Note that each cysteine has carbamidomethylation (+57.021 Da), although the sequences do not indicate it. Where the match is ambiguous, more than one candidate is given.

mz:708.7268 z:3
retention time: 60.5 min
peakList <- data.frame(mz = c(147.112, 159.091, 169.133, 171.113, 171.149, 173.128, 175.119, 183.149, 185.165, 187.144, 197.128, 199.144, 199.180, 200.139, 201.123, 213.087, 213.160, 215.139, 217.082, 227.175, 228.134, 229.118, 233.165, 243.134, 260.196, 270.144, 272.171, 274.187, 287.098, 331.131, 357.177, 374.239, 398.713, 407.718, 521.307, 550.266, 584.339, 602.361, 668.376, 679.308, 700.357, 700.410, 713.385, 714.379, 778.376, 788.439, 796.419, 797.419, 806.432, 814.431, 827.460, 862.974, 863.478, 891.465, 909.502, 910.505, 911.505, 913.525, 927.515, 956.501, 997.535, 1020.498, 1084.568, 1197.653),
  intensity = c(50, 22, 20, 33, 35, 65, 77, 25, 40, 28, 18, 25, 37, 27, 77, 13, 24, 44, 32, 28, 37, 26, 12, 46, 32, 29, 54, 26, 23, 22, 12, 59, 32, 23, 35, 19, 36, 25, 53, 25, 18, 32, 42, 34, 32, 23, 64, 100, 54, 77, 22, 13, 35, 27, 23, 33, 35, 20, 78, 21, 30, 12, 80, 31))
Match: KVEGAVETIISSLEFFNLK
Reliability: 0.99
PTMs: none
Chemical formula: C98H158N22O30
Calculated mass: 2123.1514 Da
Share of listed intensity explained: 42%
Bond coverage: 13 of 18
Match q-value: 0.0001
From protein: Glutamate--tRNA ligase (gltX, A3DD54)
Neutral mass: 2123.159 Da
Order not fixed by the main ion series: K1-V6
Peak annotations:
  147.112 y1+
  228.134 int. GAV
  260.196 y2+
  357.177 int. VEGA
  374.239 y3+
  398.713 b8-H2O++
  407.718 b8++
  521.307 y4+
  584.339 b6+
  668.376 y5+
  713.385 b7+
  796.419 b8-H2O+
  797.419 y6+
  814.431 b8+
  909.502 b9-H2O+
  910.505 y7+
  911.505 y7+ M+1
  927.515 b9+
  997.535 y8+
  1084.568 y9+
  1197.653 y10+

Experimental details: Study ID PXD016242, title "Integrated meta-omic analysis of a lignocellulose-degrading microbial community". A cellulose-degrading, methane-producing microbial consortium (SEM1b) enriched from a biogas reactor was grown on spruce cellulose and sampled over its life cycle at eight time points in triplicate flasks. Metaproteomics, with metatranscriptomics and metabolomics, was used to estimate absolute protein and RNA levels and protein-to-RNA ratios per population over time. Sample conditions: organism: SEM1b microbial consortium (Ruminiclostridium thermocellum, Coprothermobacter proteolyticus, Methanothermobacter thermautotrophicus and others); material: cells from culture; medium: spruce cellulose medium; time: 13 h. The digesting enzyme was trypsin. The measurements used Q Exactive as the mass spectrometer and HCD for fragmentation.